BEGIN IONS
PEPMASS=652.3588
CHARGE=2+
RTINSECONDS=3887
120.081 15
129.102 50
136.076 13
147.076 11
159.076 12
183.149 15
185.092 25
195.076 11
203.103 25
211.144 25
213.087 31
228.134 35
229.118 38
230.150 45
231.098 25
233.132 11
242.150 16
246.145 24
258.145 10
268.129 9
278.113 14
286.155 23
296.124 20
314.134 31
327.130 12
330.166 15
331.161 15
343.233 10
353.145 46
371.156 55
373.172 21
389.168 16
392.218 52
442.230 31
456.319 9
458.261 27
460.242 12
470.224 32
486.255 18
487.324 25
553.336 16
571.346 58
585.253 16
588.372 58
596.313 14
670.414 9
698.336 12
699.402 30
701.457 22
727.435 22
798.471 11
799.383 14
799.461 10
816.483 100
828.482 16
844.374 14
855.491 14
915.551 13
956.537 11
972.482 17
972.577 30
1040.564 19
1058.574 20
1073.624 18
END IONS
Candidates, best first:
  ETTGVDITKIQV | 99%
Modified residues: none; Monoisotopic mass: 1302.7031 Da; Precursor error: -0.0 ppm; Matched intensity: 60%; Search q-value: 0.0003; Observed mass: 1302.703 Da; Order taken from the database: E1-T2, K9-I10, Q11-V12
Matched peaks:
internal-TG: 159.076
a2: 203.103
b2-H2O: 213.087
y2-H2O: 228.134
y2-NH3: 229.118
internal-TK: 230.150
b2: 231.098
internal-IQ: 242.150
y2: 246.145
internal-TGV: 258.145
b3-H2O: 314.134
internal-DIT: 330.166
internal-ITK: 343.233
b4-H2O: 371.156
internal-TGVD: 373.172
b4: 389.168
internal-ITKI: 456.319
internal-DITK: 458.261
b5-H2O: 470.224
y4: 487.324
y5-NH3: 571.346
b6-H2O: 585.253
y5: 588.372
b7-H2O: 698.336
y6: 701.457
y7-H2O: 798.471
b8-H2O: 799.383
y7-NH3: 799.461
y7: 816.483
y8: 915.551
y9: 972.577
b10-H2O: 1040.564
b10: 1058.574
y10: 1073.624

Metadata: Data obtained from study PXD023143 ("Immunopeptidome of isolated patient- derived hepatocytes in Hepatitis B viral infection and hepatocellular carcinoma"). Biological source: Homo sapiens. Protease: none. Mass spectrometer: Orbitrap Fusion Lumos. Fragmentation method: HCD.